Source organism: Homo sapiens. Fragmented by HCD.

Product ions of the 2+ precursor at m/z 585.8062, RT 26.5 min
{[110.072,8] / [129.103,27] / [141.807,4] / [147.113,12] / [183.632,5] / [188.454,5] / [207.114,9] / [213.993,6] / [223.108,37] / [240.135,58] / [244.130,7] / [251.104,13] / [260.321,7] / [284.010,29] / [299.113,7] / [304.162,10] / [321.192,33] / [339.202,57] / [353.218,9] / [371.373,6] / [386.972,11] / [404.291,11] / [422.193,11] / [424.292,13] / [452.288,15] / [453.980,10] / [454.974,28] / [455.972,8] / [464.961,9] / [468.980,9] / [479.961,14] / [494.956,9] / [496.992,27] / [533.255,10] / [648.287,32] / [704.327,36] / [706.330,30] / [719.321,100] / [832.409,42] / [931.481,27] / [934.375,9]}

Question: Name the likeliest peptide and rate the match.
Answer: [Gln->pyro-Glu]-QKVIADEEQK
Match confidence: confident

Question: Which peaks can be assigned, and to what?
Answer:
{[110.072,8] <?> / [129.103,27] <y1-H2O> / [141.807,4] <?> / [147.113,12] <y1> / [183.632,5] <?> / [188.454,5] <?> / [207.114,9] <?> / [213.993,6] <?> / [223.108,37] <b2-NH3> / [240.135,58] <b2> / [244.130,7] <?> / [251.104,13] <?> / [260.321,7] <?> / [284.010,29] <?> / [299.113,7] <?> / [304.162,10] <?> / [321.192,33] <b3-H2O> / [339.202,57] <b3> / [353.218,9] <?> / [371.373,6] <?> / [386.972,11] <?> / [404.291,11] <?> / [422.193,11] <?> / [424.292,13] <a4> / [452.288,15] <b4> / [453.980,10] <?> / [454.974,28] <?> / [455.972,8] <?> / [464.961,9] <?> / [468.980,9] <?> / [479.961,14] <?> / [494.956,9] <?> / [496.992,27] <?> / [533.255,10] <y4> / [648.287,32] <y5> / [704.327,36] <?> / [706.330,30] <?> / [719.321,100] <y6> / [832.409,42] <y7> / [931.481,27] <y8> / [934.375,9] <?>}

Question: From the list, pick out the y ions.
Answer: y1, y4, y5, y6, y7 and y8.

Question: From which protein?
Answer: Tripartite motif-containing protein 44 (TRIM44, Q96DX7), residues 267 to 276.

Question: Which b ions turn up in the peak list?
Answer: b2, b3 and b4.

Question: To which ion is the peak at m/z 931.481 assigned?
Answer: The signal at m/z 931.481 is annotated y8: the last 8 residues (VIADEEQK), charge 1+.